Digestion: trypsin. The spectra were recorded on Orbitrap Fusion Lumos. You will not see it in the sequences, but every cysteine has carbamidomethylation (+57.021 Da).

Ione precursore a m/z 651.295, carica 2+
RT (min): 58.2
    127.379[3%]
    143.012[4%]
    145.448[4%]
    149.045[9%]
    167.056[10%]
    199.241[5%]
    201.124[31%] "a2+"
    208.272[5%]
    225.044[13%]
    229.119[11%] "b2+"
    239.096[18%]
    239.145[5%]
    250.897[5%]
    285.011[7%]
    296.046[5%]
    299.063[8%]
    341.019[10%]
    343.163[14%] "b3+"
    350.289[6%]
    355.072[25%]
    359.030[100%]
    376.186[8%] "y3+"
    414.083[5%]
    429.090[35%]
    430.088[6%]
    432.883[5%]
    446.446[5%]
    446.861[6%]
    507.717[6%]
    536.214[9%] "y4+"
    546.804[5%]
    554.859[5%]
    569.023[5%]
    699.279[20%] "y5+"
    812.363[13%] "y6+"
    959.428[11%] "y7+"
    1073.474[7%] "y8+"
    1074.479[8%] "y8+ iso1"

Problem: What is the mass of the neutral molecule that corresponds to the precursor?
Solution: 1300.575 Da; that is (m/z − 1.00728) times 2.

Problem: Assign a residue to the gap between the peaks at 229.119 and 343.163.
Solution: Delta = 114.044; match: asparagine (N) (residue mass 114.043).

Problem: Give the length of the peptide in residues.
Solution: Length: 10 residues.

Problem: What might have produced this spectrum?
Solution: DLNFIYCDNK
Confidence: 99%
Close rivals: nothing close